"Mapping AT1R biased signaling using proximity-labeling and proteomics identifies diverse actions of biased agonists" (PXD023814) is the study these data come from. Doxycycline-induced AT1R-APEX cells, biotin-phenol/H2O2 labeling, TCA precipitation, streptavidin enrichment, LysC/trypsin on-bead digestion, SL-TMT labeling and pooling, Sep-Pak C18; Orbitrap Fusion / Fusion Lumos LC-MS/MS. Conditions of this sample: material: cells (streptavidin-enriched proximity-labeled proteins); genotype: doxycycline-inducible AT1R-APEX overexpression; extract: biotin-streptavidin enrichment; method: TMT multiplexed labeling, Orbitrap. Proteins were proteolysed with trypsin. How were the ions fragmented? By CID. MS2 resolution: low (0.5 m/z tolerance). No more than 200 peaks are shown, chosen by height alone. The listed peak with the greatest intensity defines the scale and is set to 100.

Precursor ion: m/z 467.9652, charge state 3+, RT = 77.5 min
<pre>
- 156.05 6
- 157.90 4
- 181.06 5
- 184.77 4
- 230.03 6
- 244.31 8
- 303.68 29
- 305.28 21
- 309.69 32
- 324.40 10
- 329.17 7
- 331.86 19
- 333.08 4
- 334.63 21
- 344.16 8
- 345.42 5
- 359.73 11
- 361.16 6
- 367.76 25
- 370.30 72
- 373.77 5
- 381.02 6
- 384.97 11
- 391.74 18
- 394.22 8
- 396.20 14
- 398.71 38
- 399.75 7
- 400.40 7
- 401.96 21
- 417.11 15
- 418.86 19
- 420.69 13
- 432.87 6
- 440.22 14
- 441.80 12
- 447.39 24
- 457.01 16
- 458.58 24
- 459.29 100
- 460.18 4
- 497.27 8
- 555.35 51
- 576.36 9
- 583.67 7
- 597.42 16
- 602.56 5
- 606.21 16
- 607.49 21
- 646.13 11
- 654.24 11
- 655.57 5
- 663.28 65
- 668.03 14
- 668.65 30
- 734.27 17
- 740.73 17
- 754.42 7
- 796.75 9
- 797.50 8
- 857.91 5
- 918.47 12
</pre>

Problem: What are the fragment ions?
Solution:
* 401.96 = y3
* 459.29 = y4
* 230.03 = y4²⁺
* 606.21 = y5
* 303.68 = y5²⁺
* 663.28 = y6
* 734.27 = y7
* 367.76 = y7²⁺
* 555.35 = b3
* 668.65 = b4
* 370.30 = b5²⁺
* 398.71 = b6²⁺
* 361.16 = b5-H2O²⁺
* 460.18 = y4 isotope

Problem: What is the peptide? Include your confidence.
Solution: [TMT6plex]-ILVLAGFGNLR (prob. 99%)

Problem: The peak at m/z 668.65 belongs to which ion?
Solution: Peak m/z 668.65 -> b4: the first 4 residues (ILVL), charge 1+.